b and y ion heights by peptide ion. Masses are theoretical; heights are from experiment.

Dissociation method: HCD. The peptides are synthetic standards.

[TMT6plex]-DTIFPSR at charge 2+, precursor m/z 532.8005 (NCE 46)
<pre>
175.119 (int. 0.720) (y1)
262.151 (int. 0.040) (y2)
345.197 (int. 0.400) (b1)
359.204 (int. 0.260) (y3)
446.245 (int. 1.000) (b2)
506.272 (int. 0.140) (y4)
559.329 (int. 0.660) (b3)
619.356 (int. 0.070) (y5)
706.397 (int. 0.220) (b4)
720.404 (int. 0.350) (y6)
</pre>

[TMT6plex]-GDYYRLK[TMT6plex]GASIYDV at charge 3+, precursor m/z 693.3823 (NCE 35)
<pre>
118.086 (int. 0.211) (y1)
233.113 (int. 0.526) (y2)
396.177 (int. 0.105) (y3)
402.219 (int. 1.000) (b2)
442.727 (int. 0.158) (b5++)
565.282 (int. 0.158) (b3)
706.409 (int. 0.053) (b8++)
728.345 (int. 0.053) (b4)
741.927 (int. 0.105) (b9++)
785.443 (int. 0.526) (b10++)
838.964 (int. 0.474) (y12++)
841.985 (int. 0.421) (b11++)
923.517 (int. 0.105) (b12++)
981.030 (int. 0.158) (b13++)
</pre>

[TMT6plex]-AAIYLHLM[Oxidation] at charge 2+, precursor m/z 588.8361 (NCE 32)
<pre>
166.053 (int. 0.110) (y1)
279.137 (int. 0.340) (y2)
301.207 (int. 0.040) (b1)
372.244 (int. 0.070) (b2)
416.196 (int. 0.200) (y3)
449.771 (int. 1.000) (b6++)
485.328 (int. 0.180) (b3)
506.313 (int. 0.260) (b7++)
529.280 (int. 0.030) (y4)
648.392 (int. 0.480) (b4)
761.476 (int. 0.920) (b5)
876.465 (int. 0.010) (y7)
898.535 (int. 0.090) (b6)
</pre>

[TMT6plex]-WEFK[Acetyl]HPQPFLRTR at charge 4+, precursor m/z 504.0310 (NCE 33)
<pre>
175.119 (int. 0.020) (y1)
276.167 (int. 0.010) (y2)
338.866 (int. 0.060) (y8+++)
384.553 (int. 0.060) (y9+++)
395.240 (int. 0.140) (y6++)
416.250 (int. 0.030) (b1)
441.254 (int. 0.010) (y10+++)
459.269 (int. 0.040) (y7++)
490.277 (int. 0.030) (y11+++)
500.266 (int. 0.100) (b5++)
507.796 (int. 1.000) (y8++)
545.292 (int. 0.090) (b2)
576.325 (int. 0.150) (y9++)
612.822 (int. 0.040) (b7++)
661.378 (int. 0.030) (y10++)
692.361 (int. 0.060) (b3)
734.912 (int. 0.020) (y11++)
789.473 (int. 0.070) (y6)
799.434 (int. 0.020) (y12++)
862.466 (int. 0.180) (b4)
999.525 (int. 0.020) (b5)
</pre>

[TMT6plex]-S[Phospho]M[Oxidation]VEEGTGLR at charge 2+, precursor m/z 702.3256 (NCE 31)
<pre>
175.119 (int. 1.000) (y1)
288.203 (int. 0.060) (y2)
345.224 (int. 0.150) (y3)
397.169 (int. 0.370) (b1)
503.294 (int. 0.630) (y5)
632.336 (int. 0.430) (y6)
643.272 (int. 0.070) (b3)
761.379 (int. 0.250) (y7)
772.315 (int. 0.080) (b4)
860.447 (int. 0.250) (y8)
901.358 (int. 0.050) (b5)
1007.483 (int. 0.070) (y9)
</pre>

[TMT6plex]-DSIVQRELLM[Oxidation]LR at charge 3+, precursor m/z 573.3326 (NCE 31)
<pre>
175.119 (int. 0.710) (y1)
288.203 (int. 0.140) (y2)
331.207 (int. 0.020) (y5++)
345.197 (int. 0.330) (b1)
432.229 (int. 0.170) (b2)
435.238 (int. 0.100) (y3)
464.774 (int. 0.460) (b6++)
473.779 (int. 0.140) (y7++)
529.296 (int. 0.560) (b7++)
537.808 (int. 0.040) (y8++)
545.313 (int. 0.870) (b3)
548.323 (int. 0.210) (y4)
585.838 (int. 0.360) (b8++)
587.342 (int. 0.040) (y9++)
642.380 (int. 0.860) (b9++)
644.382 (int. 0.650) (b4)
661.407 (int. 0.200) (y5)
687.400 (int. 0.510) (y11++)
715.897 (int. 1.000) (b10++)
772.440 (int. 0.650) (b5)
790.449 (int. 0.310) (y6)
1057.584 (int. 0.130) (b7)
</pre>

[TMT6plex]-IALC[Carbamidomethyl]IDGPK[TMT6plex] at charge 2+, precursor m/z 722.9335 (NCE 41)
<pre>
343.254 (int. 0.660) (b1)
376.276 (int. 0.320) (y1)
414.291 (int. 0.750) (b2)
473.328 (int. 0.280) (y2)
527.375 (int. 0.350) (b3)
530.350 (int. 1.000) (y3)
645.377 (int. 0.170) (y4)
687.406 (int. 0.310) (b4)
758.461 (int. 0.070) (y5)
800.490 (int. 0.050) (b5)
915.517 (int. 0.260) (b6)
918.492 (int. 0.080) (y6)
972.539 (int. 0.050) (b7)
1031.576 (int. 0.040) (y7)
1102.613 (int. 0.060) (y8)
</pre>

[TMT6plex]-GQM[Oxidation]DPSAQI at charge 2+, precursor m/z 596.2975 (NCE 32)
<pre>
132.102 (int. 0.090) (y1)
260.160 (int. 0.190) (y2)
331.198 (int. 0.030) (y3)
415.250 (int. 0.080) (b2)
515.282 (int. 0.050) (y5)
562.286 (int. 0.160) (b3)
677.313 (int. 1.000) (b4)
774.365 (int. 0.020) (b5)
861.397 (int. 0.320) (b6)
932.435 (int. 0.420) (b7)
1060.493 (int. 0.070) (b8)
</pre>

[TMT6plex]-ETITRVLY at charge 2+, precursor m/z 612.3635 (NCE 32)
<pre>
182.081 (int. 0.190) (y1)
295.165 (int. 0.230) (y2)
359.213 (int. 0.370) (b1)
415.750 (int. 0.800) (b5++)
460.260 (int. 0.270) (b2)
465.285 (int. 0.500) (b6++)
521.827 (int. 1.000) (b7++)
573.345 (int. 0.600) (b3)
651.382 (int. 0.130) (y5)
674.392 (int. 0.170) (b4)
764.466 (int. 0.110) (y6)
865.514 (int. 0.620) (y7)
</pre>

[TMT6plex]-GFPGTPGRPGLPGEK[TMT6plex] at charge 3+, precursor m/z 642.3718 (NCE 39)
<pre>
287.192 (int. 0.580) (b1)
330.200 (int. 0.200) (y4++)
376.276 (int. 0.350) (y1)
434.260 (int. 0.790) (b2)
463.779 (int. 0.030) (y7++)
500.282 (int. 0.320) (b8++)
505.318 (int. 0.050) (y2)
531.313 (int. 0.010) (b3)
541.830 (int. 0.020) (y8++)
548.809 (int. 0.010) (b9++)
562.340 (int. 0.180) (y3)
570.340 (int. 0.040) (y9++)
577.319 (int. 0.040) (b10++)
588.334 (int. 0.150) (b4)
618.867 (int. 0.180) (y10++)
633.861 (int. 0.060) (b11++)
659.393 (int. 1.000) (y4)
669.391 (int. 0.020) (y11++)
689.382 (int. 0.440) (b5)
697.901 (int. 0.060) (y12++)
710.899 (int. 0.010) (b13++)
746.428 (int. 0.560) (y13++)
772.477 (int. 0.050) (y5)
775.420 (int. 0.040) (b14++)
819.962 (int. 0.060) (y14++)
829.498 (int. 0.050) (y6)
843.456 (int. 0.050) (b7)
926.551 (int. 0.310) (y7)
999.557 (int. 0.010) (b8)
1236.726 (int. 0.030) (y10)
</pre>

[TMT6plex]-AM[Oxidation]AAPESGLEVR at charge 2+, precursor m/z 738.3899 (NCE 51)
<pre>
175.119 (int. 1.000) (y1)
274.187 (int. 0.820) (y2)
301.207 (int. 0.620) (b1)
403.230 (int. 0.050) (y3)
448.243 (int. 0.130) (b2)
516.314 (int. 0.030) (y4)
519.280 (int. 0.140) (b3)
573.336 (int. 0.130) (y5)
590.317 (int. 0.130) (b4)
660.367 (int. 0.240) (y6)
789.410 (int. 0.020) (y7)
886.463 (int. 0.080) (y8)
957.500 (int. 0.040) (y9)
1028.537 (int. 0.080) (y10)
</pre>

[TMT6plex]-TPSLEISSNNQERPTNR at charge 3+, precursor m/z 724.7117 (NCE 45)
<pre>
175.119 (int. 0.880) (y1)
244.135 (int. 0.050) (y4++)
289.162 (int. 0.110) (y2)
322.185 (int. 0.150) (y5++)
331.218 (int. 0.910) (b1)
390.210 (int. 0.050) (y3)
450.736 (int. 0.020) (y7++)
487.262 (int. 0.900) (y4)
507.757 (int. 0.020) (y8++)
515.303 (int. 0.660) (b3)
564.779 (int. 0.030) (y9++)
628.387 (int. 0.570) (b4)
643.363 (int. 0.060) (y5)
651.811 (int. 0.050) (y11++)
708.353 (int. 0.110) (y12++)
757.429 (int. 1.000) (b5)
772.406 (int. 0.030) (y6)
772.874 (int. 0.020) (y13++)
829.416 (int. 0.050) (y14++)
870.513 (int. 0.100) (b6)
872.932 (int. 0.030) (y15++)
921.459 (int. 0.120) (y16++)
957.545 (int. 0.050) (b7)
999.508 (int. 0.020) (b16++)
1158.620 (int. 0.030) (b9)
1215.583 (int. 0.030) (y10)
1302.615 (int. 0.030) (y11)
</pre>

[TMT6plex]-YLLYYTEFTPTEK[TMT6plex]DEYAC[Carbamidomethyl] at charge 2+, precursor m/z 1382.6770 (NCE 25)
<pre>
393.234 (int. 0.290) (b1)
506.318 (int. 0.480) (b2)
619.402 (int. 1.000) (b3)
782.465 (int. 0.850) (b4)
945.528 (int. 0.570) (b5)
1014.476 (int. 0.280) (y6)
1046.576 (int. 0.340) (b6)
1054.571 (int. 0.290) (b13++)
1112.085 (int. 0.690) (b14++)
1175.619 (int. 0.370) (b7)
1176.606 (int. 0.500) (b15++)
1258.138 (int. 0.690) (b16++)
1293.656 (int. 0.890) (b17++)
1322.687 (int. 0.410) (b8)
1341.619 (int. 0.710) (y9)
1423.735 (int. 0.640) (b9)
1442.667 (int. 0.260) (y10)
1589.735 (int. 0.090) (y11)
1819.826 (int. 0.100) (y13)
</pre>

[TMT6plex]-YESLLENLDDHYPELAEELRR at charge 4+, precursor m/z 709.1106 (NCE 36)
<pre>
175.119 (int. 0.320) (y1)
222.656 (int. 0.080) (y3++)
287.177 (int. 0.050) (y4++)
331.220 (int. 0.020) (y2)
393.234 (int. 0.070) (b1)
443.759 (int. 0.150) (y7++)
444.304 (int. 0.060) (y3)
471.581 (int. 0.100) (y11+++)
508.280 (int. 0.020) (y8++)
509.923 (int. 0.070) (y12+++)
522.276 (int. 0.140) (b2)
548.266 (int. 0.080) (y13+++)
556.807 (int. 0.630) (y9++)
573.347 (int. 0.060) (y4)
585.960 (int. 0.090) (y14+++)
609.308 (int. 0.550) (b3)
623.974 (int. 0.070) (y15+++)
638.338 (int. 0.450) (y10++)
706.868 (int. 0.800) (y11++)
722.392 (int. 1.000) (b4)
764.381 (int. 0.390) (y12++)
773.426 (int. 0.040) (y6)
779.883 (int. 0.060) (b11++)
821.895 (int. 0.510) (y13++)
835.476 (int. 0.570) (b5)
878.437 (int. 0.180) (y14++)
886.510 (int. 0.060) (y7)
935.458 (int. 0.230) (y15++)
964.519 (int. 0.340) (b6)
974.462 (int. 0.060) (b14++)
999.979 (int. 0.190) (y16++)
1056.521 (int. 0.050) (y17++)
1078.562 (int. 0.230) (b7)
1112.606 (int. 0.190) (y9)
1191.646 (int. 0.040) (b8)
1306.673 (int. 0.050) (b9)
1421.700 (int. 0.100) (b10)
</pre>